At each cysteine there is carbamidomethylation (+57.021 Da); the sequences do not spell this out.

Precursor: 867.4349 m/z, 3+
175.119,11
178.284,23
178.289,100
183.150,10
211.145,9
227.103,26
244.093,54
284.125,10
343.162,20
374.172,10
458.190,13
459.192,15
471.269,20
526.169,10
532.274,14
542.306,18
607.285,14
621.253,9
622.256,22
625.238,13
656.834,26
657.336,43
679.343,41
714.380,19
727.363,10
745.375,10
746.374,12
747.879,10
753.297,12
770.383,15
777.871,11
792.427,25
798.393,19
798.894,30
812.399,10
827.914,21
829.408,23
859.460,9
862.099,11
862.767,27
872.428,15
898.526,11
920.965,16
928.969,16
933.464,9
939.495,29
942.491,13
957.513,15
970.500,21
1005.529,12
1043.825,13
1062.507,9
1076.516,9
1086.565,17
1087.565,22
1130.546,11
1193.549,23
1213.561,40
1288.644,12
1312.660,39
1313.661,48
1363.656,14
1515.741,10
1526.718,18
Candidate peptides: no peptide assigned
Observed mass: 2599.283 Da

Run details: The sample derives from Escherichia coli. Conditions of this sample: fraction: peptide SEC fraction 6. Peptides were produced with trypsin as the protease. Which instrument and fragmentation? Orbitrap Fusion Lumos and HCD.